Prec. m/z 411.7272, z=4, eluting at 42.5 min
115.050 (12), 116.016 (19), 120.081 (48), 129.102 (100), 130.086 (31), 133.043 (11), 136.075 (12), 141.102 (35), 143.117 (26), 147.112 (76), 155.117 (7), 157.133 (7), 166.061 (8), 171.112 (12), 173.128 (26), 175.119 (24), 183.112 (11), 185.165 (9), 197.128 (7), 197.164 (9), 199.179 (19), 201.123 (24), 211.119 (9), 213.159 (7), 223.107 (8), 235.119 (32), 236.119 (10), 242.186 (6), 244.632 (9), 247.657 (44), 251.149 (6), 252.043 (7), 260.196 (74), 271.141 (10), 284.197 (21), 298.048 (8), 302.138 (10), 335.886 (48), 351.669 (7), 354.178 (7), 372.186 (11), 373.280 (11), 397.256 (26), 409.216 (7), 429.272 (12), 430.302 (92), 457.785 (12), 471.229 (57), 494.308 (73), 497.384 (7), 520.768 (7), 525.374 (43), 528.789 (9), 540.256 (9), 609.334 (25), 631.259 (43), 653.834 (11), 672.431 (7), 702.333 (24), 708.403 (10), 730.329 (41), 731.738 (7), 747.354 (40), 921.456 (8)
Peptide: ARQDC(+57.02)VK(+114.04)EIGLLK, probability 99%
PTMs: carbamidomethylation on C5 and a diglycine remnant of ubiquitin on K7
Chemical formula: C69H122N22O22S
Theoretical neutral mass: 1642.8825 Da
Precursor error: -1.7 ppm
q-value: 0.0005
From protein: Serine/threonine-protein kinase Nek6 (Nek6, Q9ES70)
Precursor neutral mass: 1642.880 Da
Order not shown by the fragments: A1-D4, E8-I9
Fragment matches:
115.050 12 ?
116.016 19 ?
120.081 48 ?
129.102 100 y1-H2O
130.086 31 y1-NH3
133.043 11 C(cam) immonium
136.075 12 ?
141.102 35 ?
143.117 26 ?
147.112 76 y1
155.117 7 ?
157.133 7 ?
166.061 8 ?
171.112 12 ?
173.128 26 ?
175.119 24 ?
183.112 11 ?
185.165 9 ?
197.128 7 ?
197.164 9 ?
199.179 19 ?
201.123 24 ?
211.119 9 b2-NH3
213.159 7 ?
223.107 8 ?
235.119 32 ?
236.119 10 b4 2+
242.186 6 y2-H2O
244.632 9 ?
247.657 44 ?
251.149 6 ?
252.043 7 ?
260.196 74 y2
271.141 10 ?
284.197 21 internal IGL
298.048 8 ?
302.138 10 ?
335.886 48 ?
351.669 7 ?
354.178 7 ?
372.186 11 ?
373.280 11 y3
397.256 26 ?
409.216 7 ?
429.272 12 ?
430.302 92 y4
457.785 12 y7 2+
471.229 57 b4
494.308 73 ?
497.384 7 ?
520.768 7 ?
525.374 43 ?
528.789 9 ?
540.256 9 ?
609.334 25 ?
631.259 43 b5
653.834 11 ?
672.431 7 y6
702.333 24 a6
708.403 10 ?
730.329 41 b6
731.738 7 ?
747.354 40 ?
921.456 8 ?

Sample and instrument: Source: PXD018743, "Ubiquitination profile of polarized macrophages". Material from Mus musculus was analysed. Conditions of this sample: material: macrophages; treatment: vehicle (PBS); extract: K-ε-GG ubiquitin remnant peptide enrichment. Enzymatic digestion was performed using trypsin. Peptides were fragmented with HCD and the spectra were recorded on Q Exactive.